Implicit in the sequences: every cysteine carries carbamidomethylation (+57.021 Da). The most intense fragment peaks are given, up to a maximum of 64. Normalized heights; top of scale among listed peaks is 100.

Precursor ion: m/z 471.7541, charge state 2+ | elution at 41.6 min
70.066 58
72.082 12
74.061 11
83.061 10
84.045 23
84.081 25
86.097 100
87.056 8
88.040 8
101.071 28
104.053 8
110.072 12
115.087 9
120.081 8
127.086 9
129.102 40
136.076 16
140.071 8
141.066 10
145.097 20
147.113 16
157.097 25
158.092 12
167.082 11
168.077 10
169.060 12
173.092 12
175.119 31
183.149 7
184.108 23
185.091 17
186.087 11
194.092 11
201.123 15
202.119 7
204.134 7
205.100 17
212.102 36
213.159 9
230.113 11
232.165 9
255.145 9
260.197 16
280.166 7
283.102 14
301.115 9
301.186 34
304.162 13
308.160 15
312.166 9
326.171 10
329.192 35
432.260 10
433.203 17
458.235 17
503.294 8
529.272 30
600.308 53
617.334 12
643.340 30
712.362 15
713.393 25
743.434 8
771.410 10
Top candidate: QTIAAEGPR, probability 99%
Mods: none
Calculated mass: 941.4930 Da
Mass error: +0.6 ppm
Share of listed intensity explained: 44%
Organism: Glycine max
Peak labels: 70.066 P immonium | 74.061 T immonium | 84.045 E-H2O immonium | 86.097 L/I immonium | 101.071 a1 | 158.092 y1-NH3 | 175.119 y1 | 202.119 a2 | 212.102 b2-H2O | 230.113 b2 | 255.145 y2-NH3 | 312.166 y3-NH3 | 326.171 b3-NH3 | 329.192 y3 | 458.235 y4 | 529.272 y5 | 600.308 y6 | 713.393 y7

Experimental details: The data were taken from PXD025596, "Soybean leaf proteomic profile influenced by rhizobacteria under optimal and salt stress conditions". Derived from Glycine max. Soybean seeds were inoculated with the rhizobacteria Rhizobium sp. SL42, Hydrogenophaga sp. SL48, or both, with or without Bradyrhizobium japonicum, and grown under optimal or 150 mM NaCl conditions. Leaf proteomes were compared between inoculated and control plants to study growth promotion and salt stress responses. Conditions of this sample: material: leaf; setting: growth chamber, vermiculite; time: 28 days after planting. The enzyme used for digestion was trypsin. Spectra from Q Exactive HF.